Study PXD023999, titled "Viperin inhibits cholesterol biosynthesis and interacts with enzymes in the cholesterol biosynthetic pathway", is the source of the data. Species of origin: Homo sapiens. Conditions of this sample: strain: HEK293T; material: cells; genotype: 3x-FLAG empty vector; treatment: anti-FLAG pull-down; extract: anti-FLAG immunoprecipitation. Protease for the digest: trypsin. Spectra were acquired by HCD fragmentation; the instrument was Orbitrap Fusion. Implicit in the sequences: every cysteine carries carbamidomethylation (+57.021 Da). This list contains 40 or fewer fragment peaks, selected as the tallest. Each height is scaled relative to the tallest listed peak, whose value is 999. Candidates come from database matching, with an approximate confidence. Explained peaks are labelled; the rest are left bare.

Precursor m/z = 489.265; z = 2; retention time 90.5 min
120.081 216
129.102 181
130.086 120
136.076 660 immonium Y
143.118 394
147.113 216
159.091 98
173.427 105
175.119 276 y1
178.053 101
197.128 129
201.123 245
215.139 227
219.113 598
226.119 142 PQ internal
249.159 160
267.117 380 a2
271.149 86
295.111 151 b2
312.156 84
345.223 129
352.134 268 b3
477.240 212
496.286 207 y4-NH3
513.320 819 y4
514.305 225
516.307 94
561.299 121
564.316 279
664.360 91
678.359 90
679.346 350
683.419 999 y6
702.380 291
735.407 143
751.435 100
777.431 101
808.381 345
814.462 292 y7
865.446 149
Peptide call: YMGIPQIR - 0.99
Mods: none; Theoretical neutral mass: 976.5164 Da; Explained intensity: 42%; Source protein: Vacuolar protein sorting-associated protein 53 homolog (VPS53, Q5VIR6); Location: 191-198; Neutral mass: 976.515 Da; Residues whose order the peaks leave open: P5-I7